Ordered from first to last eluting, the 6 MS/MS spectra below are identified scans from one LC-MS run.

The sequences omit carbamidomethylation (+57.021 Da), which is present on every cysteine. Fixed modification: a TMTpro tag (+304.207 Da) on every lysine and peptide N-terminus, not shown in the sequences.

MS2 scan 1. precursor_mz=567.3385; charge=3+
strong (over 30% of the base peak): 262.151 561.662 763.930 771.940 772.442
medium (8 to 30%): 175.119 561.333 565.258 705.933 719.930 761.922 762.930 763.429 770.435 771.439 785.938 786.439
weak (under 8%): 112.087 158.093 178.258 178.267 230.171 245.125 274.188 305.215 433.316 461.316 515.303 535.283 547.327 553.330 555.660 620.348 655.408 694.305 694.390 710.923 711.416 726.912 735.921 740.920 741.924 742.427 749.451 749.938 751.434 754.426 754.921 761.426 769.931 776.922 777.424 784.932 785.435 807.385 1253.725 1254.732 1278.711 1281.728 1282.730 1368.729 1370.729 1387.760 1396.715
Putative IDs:
  RKLESSESR, 0.99
Explained intensity: 27% | Bond coverage: 7 of 8 | Taxon: Mus musculus | Residues the ladder does not order: none
Peak annotations: 262.151 -> y2 | 561.662 -> parent-NH3+++ | 719.930 -> b7++ | 175.119 -> y1 | 561.333 -> parent-H2O+++ | 565.258 -> y5 | 711.416 -> b7-NH3++ | 655.408 -> b6++ | 461.316 -> b1 | 112.087 -> immonium R-NH3 | 158.093 -> y1-NH3 | 807.385 -> y7 | 620.348 -> y8++ | 245.125 -> y2-NH3 | 305.215 -> whole tag | 694.305 -> y6 | 710.923 -> b7-H2O++

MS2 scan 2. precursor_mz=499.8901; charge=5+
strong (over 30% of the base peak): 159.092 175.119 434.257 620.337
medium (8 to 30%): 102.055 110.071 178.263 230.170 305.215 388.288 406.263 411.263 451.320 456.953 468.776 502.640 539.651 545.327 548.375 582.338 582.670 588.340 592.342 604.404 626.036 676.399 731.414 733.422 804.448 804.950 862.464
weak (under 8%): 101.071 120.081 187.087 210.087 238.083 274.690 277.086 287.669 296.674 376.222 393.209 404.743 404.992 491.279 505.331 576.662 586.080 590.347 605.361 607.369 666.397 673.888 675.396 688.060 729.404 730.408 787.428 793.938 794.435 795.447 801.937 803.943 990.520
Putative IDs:
  EWLEQHKDKVDR, 0.99
Explained intensity: 60% | Bond coverage: 9 of 11 | Taxon: Mus musculus | Residues the ladder does not order: K9-D11
Peak annotations: 434.257 -> b1 | 620.337 -> b2 | 175.119 -> y1 | 159.092 -> immonium W | 588.340 -> y9+++ | 305.215 -> whole tag | 733.422 -> b3 | 110.071 -> immonium H | 592.342 -> a2 | 502.640 -> y7+++ | 862.464 -> b4 | 456.953 -> y6+++ | 102.055 -> immonium E | 468.776 -> y5++ | 411.263 -> y4++ | 406.263 -> a1 | 545.327 -> y8+++ | 626.036 -> y10+++ | 990.520 -> b5 | 688.060 -> y11+++ | 101.071 -> immonium Q

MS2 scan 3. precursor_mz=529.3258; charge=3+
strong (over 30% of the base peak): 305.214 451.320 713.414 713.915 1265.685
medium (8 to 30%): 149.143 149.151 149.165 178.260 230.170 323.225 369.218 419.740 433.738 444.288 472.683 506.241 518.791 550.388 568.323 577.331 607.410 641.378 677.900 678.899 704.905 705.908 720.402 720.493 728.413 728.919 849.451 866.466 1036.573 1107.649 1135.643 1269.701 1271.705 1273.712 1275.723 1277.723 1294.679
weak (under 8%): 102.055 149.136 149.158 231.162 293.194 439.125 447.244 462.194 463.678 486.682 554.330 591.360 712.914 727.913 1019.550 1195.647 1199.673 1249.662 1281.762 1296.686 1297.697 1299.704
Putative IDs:
  RFEELGVK, 0.99
Explained intensity: 28% | Bond coverage: 6 of 7 | Taxon: Mus musculus | Residues the ladder does not order: F2-E3
Peak annotations: 305.214 -> whole tag | 451.320 -> y1 | 607.410 -> y3 | 433.738 -> b4++ | 1107.649 -> a7 | 518.791 -> b6++ | 720.402 -> b3-NH3 | 1036.573 -> b6 | 1135.643 -> b7 | 720.493 -> y4 | 369.218 -> b3++ | 550.388 -> y2 | 568.323 -> b7++ | 866.466 -> b4 | 1019.550 -> b6-NH3 | 102.055 -> immonium E | 591.360 -> b2-NH3 | 231.162 -> b1++

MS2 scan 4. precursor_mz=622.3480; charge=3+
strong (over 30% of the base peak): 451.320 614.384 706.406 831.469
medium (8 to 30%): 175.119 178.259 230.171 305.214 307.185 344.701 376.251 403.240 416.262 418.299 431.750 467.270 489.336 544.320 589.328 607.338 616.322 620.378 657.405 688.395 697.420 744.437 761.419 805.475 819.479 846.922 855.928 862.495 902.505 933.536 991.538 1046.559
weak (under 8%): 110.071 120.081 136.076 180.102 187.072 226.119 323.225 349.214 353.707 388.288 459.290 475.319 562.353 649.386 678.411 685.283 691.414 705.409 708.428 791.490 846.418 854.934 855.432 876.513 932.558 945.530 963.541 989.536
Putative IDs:
  LGSSGLGSASSIQAAVR, 0.90
Explained intensity: 40% | Bond coverage: 14 of 16 | Taxon: Mus musculus | Residues the ladder does not order: A14-V16
Peak annotations: 706.406 -> b5 | 831.469 -> y8 | 744.437 -> y7 | 175.119 -> y1 | 1046.559 -> y11 | 544.320 -> y5 | 688.395 -> b5-H2O | 657.405 -> y6 | 418.299 -> b1 | 305.214 -> whole tag | 902.505 -> y9 | 416.262 -> y4 | 678.411 -> a5 | 562.353 -> b3 | 649.386 -> b4 | 989.536 -> y10 | 963.541 -> b8 | 876.513 -> b7 | 945.530 -> b8-H2O | 475.319 -> b2
Further peaks fit a co-eluting peptide: AIMAQLPQEQK [z=3] - 451.320 -> y1 | 489.336 -> b2 | 620.378 -> b3 | 691.414 -> b4 | 932.558 -> b6 | 933.536 -> y5

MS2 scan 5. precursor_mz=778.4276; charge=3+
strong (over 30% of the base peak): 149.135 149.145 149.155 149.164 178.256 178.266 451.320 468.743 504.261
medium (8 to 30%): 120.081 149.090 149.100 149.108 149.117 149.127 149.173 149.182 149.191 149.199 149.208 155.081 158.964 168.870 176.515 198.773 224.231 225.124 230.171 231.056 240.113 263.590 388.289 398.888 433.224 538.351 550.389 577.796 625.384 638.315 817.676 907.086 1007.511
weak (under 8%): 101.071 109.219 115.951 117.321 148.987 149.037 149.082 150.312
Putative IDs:
  DAM(+15.99)LNAAFALAADISSK, 0.90
Explained intensity: 14% | Bond coverage: 5 of 16 | Taxon: Mus musculus | Residues the ladder does not order: D1-M3, L4-A7, F8-I14
Peak annotations: 451.320 -> y1 | 120.081 -> immonium F | 538.351 -> y2 | 625.384 -> y3 | 638.315 -> b3 | 1007.511 -> b7

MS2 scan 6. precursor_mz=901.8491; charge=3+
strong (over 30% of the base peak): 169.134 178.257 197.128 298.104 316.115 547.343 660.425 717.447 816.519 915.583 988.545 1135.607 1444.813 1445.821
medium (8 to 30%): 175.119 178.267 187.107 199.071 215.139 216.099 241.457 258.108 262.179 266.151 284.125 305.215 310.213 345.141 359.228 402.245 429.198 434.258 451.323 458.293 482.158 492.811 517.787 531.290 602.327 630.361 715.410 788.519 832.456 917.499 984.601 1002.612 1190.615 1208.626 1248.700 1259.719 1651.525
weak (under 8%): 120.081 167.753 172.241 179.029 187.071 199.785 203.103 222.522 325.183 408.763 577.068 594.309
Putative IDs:
  EIIGVVSQEPVLFATTIAENIR, 0.99
Explained intensity: 68% | Bond coverage: 17 of 21 | Residues the ladder does not order: Q8-E9, P10-V11, N20-I21
Peak annotations: 717.447 -> b4 | 816.519 -> b5 | 1135.607 -> y10 | 915.583 -> b6 | 1445.821 -> y13 13C | 197.128 -> internal PV | 988.545 -> y9 | 1444.813 -> y13 | 660.425 -> b3 | 547.343 -> b2 | 169.134 -> internal PV-CO | 917.499 -> y8 | 602.327 -> y5 | 434.258 -> b1 | 1259.719 -> b9 | 715.410 -> y6 | 1248.700 -> y11 | 216.099 -> internal SQ | 1002.612 -> b7 | 266.151 -> y4++ | 310.213 -> internal PVL | 402.245 -> y3 | 788.519 -> a5 | 345.141 -> internal SQE | 531.290 -> y4 | 175.119 -> y1 | 187.107 -> internal VS | 984.601 -> b7-H2O | 258.108 -> internal QE | 305.215 -> whole tag | 215.139 -> internal TI | 120.081 -> immonium F | 203.103 -> internal TT

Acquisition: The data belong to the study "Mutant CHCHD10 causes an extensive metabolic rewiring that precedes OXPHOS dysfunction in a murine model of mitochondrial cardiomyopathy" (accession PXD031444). Derived from Mus musculus. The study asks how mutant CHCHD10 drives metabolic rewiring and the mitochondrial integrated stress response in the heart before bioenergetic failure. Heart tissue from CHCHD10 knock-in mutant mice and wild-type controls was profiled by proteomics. The sample: material: heart. The proteins were cleaved with trypsin. Fragmentation was carried out by HCD, with Orbitrap Fusion Lumos as the instrument.